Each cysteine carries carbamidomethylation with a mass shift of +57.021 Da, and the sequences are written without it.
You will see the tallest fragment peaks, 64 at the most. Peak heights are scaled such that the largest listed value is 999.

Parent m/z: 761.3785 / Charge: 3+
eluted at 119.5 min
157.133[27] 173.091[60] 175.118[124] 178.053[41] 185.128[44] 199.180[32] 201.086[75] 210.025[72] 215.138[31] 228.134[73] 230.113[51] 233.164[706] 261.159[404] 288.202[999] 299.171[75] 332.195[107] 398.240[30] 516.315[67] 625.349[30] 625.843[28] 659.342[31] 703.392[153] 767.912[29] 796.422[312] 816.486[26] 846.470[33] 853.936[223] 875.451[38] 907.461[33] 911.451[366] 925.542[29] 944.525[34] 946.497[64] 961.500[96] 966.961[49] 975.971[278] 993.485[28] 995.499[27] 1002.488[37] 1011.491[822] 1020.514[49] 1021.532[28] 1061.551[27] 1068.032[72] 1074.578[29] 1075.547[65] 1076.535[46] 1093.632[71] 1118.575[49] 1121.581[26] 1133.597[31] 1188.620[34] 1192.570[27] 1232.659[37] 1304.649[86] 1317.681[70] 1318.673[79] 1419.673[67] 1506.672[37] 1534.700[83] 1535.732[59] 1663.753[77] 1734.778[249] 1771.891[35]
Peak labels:
* 175.118 = y1
* 288.202 = y2
* 516.315 = y4
* 625.349 = y10²⁺
* 703.392 = y12²⁺
* 767.912 = y13²⁺
* 796.422 = y14²⁺
* 853.936 = y15²⁺
* 911.451 = y16²⁺
* 975.971 = y17²⁺
* 1011.491 = y18²⁺
* 1068.032 = y19²⁺
* 261.159 = b2
* 332.195 = b3
* 1020.514 = y8-NH3
* 1133.597 = y9-NH3
* 1232.659 = y10-NH3
* 966.961 = y17-H2O²⁺
* 1002.488 = y18-H2O²⁺
* 233.164 = a2
* 157.133 = int(LA-CO)
* 173.091 = int(AE-CO)
* 185.128 = int(LA)
* 201.086 = int(AE)
Rank 1: FLAEDDGEGVVLSYRDLDLR (almost certain)
Modifications: none
Formula: C100H156N26O35
Monoisotopic mass: 2281.1226 Da
Precursor error: -3.9 ppm
Share of listed intensity explained: 71%
Observed mass: 2281.114 Da
Stretches of unproven order: G9-V10, V11-D16, L17-D18

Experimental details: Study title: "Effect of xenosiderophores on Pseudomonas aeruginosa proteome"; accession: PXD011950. Source species: Pseudomonas aeruginosa PAO1. Experimental condition: strain: PAO1; material: cell lysate; medium: iron-starvation medium. Proteins were cut into peptides with trypsin. Which instrument? Q Exactive.